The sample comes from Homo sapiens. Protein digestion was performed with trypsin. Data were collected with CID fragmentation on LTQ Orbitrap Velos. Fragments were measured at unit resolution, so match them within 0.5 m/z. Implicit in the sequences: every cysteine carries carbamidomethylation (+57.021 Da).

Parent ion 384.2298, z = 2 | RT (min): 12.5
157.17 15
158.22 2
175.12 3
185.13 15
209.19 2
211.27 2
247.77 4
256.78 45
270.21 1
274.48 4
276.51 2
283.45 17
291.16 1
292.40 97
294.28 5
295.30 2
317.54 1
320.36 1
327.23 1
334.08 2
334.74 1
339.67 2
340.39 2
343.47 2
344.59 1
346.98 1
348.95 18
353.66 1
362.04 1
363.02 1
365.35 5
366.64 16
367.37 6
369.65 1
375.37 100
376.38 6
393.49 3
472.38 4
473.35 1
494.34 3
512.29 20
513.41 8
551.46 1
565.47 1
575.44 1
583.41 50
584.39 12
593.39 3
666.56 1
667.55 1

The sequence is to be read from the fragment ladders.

Precursor neutral mass is 766.445 Da (m/z 384.2298, charge state 2+).

Here is the y series, read from the C-terminus and starting from water plus a proton (19.018):
y1 175.12: +156.10 = R
y2 274.48: +99.36 = V
y4 512.29: +237.81 = a gap that may be H + T (this step gives no order)
y5 583.41: +71.12 = A
Step from the final y ion to the whole peptide (MH+): 184.04 = a gap that may be A + L/I, or P + S (this step gives no order)

b ladder as read from the N-terminus, with a proton (1.007) as the base:
b2 185.13: +184.12 = a gap that may be A + L/I, or P + S (this step gives no order)
b4 393.49: +208.36 = a gap that may be A + H (this step gives no order)
b6 593.39: +199.90 = a gap that may be A + E, or L/I + S, or T + V (this step gives no order)
The gap from the last b ion to the whole peptide (MH+, less water) is 156.05, which corresponds to R

From b 393.49, y 512.29 and the neutral mass: 137.32 = H
From b 393.49, y 274.48 and the neutral mass: 100.49 = T

Combined: <gap 184.12>AHTVR. These steps give only the mass of each gap.

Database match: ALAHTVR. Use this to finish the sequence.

184.12: AL, 184.121 by calculation
Calculated mass 766.445 Da; observed 766.445 Da.

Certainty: secure, 99%
Peak identities:
292.40	y5(2+)
583.41	y5
256.78	y4(2+)
512.29	y4
348.95	y6(2+)
283.45	y5-18(2+)
185.13	b2
157.17	a2 or y1-18
584.39	y5 isotope
513.41	y4 isotope
365.35	a4
274.48	y2
393.49	b4
175.12	y1
593.39	b6